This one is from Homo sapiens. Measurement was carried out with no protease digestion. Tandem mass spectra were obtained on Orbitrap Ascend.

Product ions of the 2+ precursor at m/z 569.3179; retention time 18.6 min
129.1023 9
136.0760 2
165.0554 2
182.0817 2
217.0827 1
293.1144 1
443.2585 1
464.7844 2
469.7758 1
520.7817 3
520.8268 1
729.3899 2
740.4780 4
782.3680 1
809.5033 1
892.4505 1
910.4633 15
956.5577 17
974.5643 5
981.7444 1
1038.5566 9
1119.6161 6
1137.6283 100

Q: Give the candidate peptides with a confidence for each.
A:
1. VKKRLDSEY | 0.99

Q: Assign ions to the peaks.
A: 182.0817 [y1+], 782.3680 [y6+], 910.4633 [y7+], 1038.5566 [y8+], 740.4780 [b6+], 956.5577 [b8+], 293.1144 [y2-H2O+], 892.4505 [y7-H2O+], 809.5033 [b7-H2O+], 469.7758 [b8-H2O++], 1137.6283 [precursor+], 136.0760 [imm(Y)]

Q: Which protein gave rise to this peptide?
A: Transmembrane protein 19 (TMEM19, Q96HH6), residues 117 to 125.

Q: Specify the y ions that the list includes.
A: y1, y6, y7 and y8.